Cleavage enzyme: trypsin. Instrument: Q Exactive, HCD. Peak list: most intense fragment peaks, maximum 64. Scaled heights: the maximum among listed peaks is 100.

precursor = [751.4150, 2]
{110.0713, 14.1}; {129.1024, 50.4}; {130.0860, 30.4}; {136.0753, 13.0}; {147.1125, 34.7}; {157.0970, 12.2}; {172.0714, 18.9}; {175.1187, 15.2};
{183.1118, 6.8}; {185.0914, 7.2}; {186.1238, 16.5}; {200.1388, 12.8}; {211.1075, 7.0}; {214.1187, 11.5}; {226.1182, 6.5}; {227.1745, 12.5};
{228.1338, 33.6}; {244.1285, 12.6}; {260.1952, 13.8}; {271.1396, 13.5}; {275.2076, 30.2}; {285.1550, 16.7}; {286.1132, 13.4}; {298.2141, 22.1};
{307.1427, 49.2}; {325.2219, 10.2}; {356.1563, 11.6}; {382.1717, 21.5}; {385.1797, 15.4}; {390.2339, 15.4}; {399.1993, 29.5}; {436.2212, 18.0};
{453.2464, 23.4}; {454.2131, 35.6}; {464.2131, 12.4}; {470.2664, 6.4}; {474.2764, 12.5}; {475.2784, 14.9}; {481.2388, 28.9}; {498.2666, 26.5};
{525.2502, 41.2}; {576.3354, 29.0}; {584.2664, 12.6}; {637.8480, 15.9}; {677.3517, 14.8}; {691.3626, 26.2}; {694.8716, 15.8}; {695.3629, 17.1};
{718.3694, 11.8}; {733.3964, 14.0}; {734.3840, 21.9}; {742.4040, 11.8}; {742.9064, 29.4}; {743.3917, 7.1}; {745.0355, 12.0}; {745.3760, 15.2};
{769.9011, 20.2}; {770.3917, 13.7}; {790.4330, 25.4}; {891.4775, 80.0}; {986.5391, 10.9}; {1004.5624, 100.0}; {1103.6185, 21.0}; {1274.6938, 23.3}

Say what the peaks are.
147.11 (y1 +K); 275.21 (y2 +K); 390.23 (y3 +D); 576.34 (y5 +SV); 691.36 (y6 +D); 790.43 (y7 +V); 891.48 (y8 +T); 1004.56 (y9 +L); 1274.69 (y12 +GNV); 637.85 (y12²⁺); 694.87 (y13²⁺ +N); 228.13 (b2 +LN); 285.16 (b3 +G); 399.20 (b4 +N); 498.27 (b5 +V); 129.10 (y1-H2O); 130.09 (y1-NH3); 211.11 (b2-NH3); 382.17 (b4-NH3); 481.24 (b5-NH3); 200.14 (a2); 742.40 (precursor-H2O²⁺); 742.91 (precursor-NH3²⁺); 172.07 (int(NG)); 186.12 (int(NV-CO)); 214.12 (int(NV)); 244.13 (int(DK)); 271.14 (int(GNV)); 286.11 (int(NGN)); 385.18 (int(NGNV))

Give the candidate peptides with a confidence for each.
  LNGNVLTVDSVDKK: 99%

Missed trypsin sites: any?
The number of missed sites is 1: after K13.